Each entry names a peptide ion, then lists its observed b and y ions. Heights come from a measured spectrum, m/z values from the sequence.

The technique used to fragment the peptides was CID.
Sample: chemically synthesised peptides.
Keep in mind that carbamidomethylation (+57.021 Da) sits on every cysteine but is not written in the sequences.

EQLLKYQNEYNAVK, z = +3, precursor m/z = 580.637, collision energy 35
216.134	1	y4²⁺
246.181	1	y2
258.108	1	b2
317.218	1	y3
362.187	1	y6²⁺
371.193	1	b3
388.221	1	b6²⁺
419.209	3	y7²⁺
431.261	2	y4
452.250	1	b7²⁺
483.238	2	y8²⁺
484.277	1	b4
509.272	1	b8²⁺
564.770	35	y9²⁺
594.325	19	y5
612.372	1	b5
628.817	100	y10²⁺
655.325	1	b10²⁺
685.359	42	y11²⁺
712.346	1	b11²⁺
723.367	6	y6
741.901	41	y12²⁺
747.865	1	b12²⁺
775.435	1	b6
797.399	1	b13²⁺
805.930	1	y13²⁺
837.410	12	y7
903.493	1	b7
965.469	1	y8
1128.532	1	y9

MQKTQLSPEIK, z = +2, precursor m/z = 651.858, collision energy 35
260.106	49	b2
260.197	49	y2
287.166	1	y5²⁺
309.157	1	b5²⁺
388.201	14	b3
389.239	3	y3
409.215	1	b7²⁺
458.261	1	y8²⁺
486.292	56	y4
489.249	21	b4
522.263	56	b9²⁺
522.308	56	y9²⁺
573.324	58	y5
578.805	14	b10²⁺
586.338	11	y10²⁺
617.308	13	b5
686.408	29	y6
730.392	32	b6
814.467	32	y7
817.424	33	b7
914.476	3	b8
915.515	100	y8
1043.519	97	b9
1043.609	97	y9
1156.603	17	b10
1171.668	3	y10

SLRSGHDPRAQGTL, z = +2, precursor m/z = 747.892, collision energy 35
290.171	1	y3
357.224	3	b3
418.230	1	y4
425.712	1	b8²⁺
429.227	1	y8²⁺
444.257	1	b4
489.267	1	y5
501.278	2	b5
503.762	1	b9²⁺
603.310	1	b11²⁺
631.821	1	b12²⁺
638.337	5	b6
645.368	1	y6
682.345	6	b13²⁺
704.376	2	y13²⁺
742.421	100	y7
753.364	37	b7
850.417	1	b8
857.448	1	y8
994.506	1	y9
1077.555	1	b10
1138.560	1	y11

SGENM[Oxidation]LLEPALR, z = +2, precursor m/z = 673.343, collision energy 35
274.103	1	b3
288.203	8	y2
359.240	1	y3
388.146	1	b4
406.255	1	y7²⁺
456.293	100	y4
479.773	1	y8²⁺
535.182	5	b5
536.795	8	y9²⁺
585.336	62	y5
629.827	2	y11²⁺
648.266	10	b6
698.420	37	y6
761.350	22	b7
811.504	20	y7
890.392	38	b8
958.539	7	y8
987.445	1	b9
1058.482	2	b10
1072.582	3	y9
1171.566	7	b11
1201.625	1	y10
1258.646	1	y11

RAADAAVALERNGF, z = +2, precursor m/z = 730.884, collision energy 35
223.108	1	y2
228.146	1	b2
299.183	4	b3
328.180	1	b7²⁺
337.151	1	y3
363.698	1	b8²⁺
414.210	67	b4
420.240	1	b9²⁺
453.246	1	y8²⁺
485.247	3	b5
488.764	1	y9²⁺
493.252	15	y4
524.283	2	y10²⁺
556.284	4	b6
562.812	14	b11²⁺
581.796	1	y11²⁺
617.315	1	y12²⁺
622.294	2	y5
648.344	9	b13²⁺
652.833	1	y13²⁺
655.352	14	b7
726.389	1	b8
735.378	1	y6
806.416	5	y7
839.473	10	b9
905.484	4	y8
968.516	20	b10
976.521	5	y9
1047.558	100	y10
1124.617	1	b11
1162.585	3	y11
1233.622	3	y12
1295.682	1	b13
1304.659	6	y13

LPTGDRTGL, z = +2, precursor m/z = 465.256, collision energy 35
132.102	1	y1
189.123	1	y2
211.144	3	b2
281.153	1	y5²⁺
290.171	1	y3
312.192	4	b3
360.188	5	y7²⁺
369.213	1	b4
371.198	2	b7²⁺
399.709	26	b8²⁺
408.714	100	y8²⁺
446.272	2	y4
484.240	1	b5
561.299	2	y5
618.321	5	y6
640.341	1	b6
719.368	10	y7
741.389	1	b7
798.410	4	b8
816.421	4	y8

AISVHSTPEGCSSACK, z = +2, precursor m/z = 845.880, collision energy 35
272.160	2	b3
307.143	5	y2
371.229	1	b4
378.181	3	y3
397.214	1	b8²⁺
461.735	1	b9²⁺
465.213	3	y4
490.246	3	b10²⁺
498.200	1	y9²⁺
508.288	20	b5
552.245	6	y5
570.261	1	b11²⁺
592.240	1	y11²⁺
595.320	12	b6
613.777	1	b12²⁺
657.293	1	b13²⁺
660.769	34	y12²⁺
692.812	1	b14²⁺
696.367	19	b7
710.303	10	y13²⁺
712.275	4	y6
753.819	25	y14²⁺
769.297	17	y7
793.420	1	b8
810.361	6	y15²⁺
898.339	2	y8
922.463	7	b9
979.484	1	b10
995.392	100	y9
1096.440	34	y10
1139.515	4	b11
1183.472	62	y11
1226.547	2	b12
1313.579	1	b13
1320.531	24	y12
1384.616	5	b14
1419.599	1	y13
1506.631	1	y14
1544.647	2	b15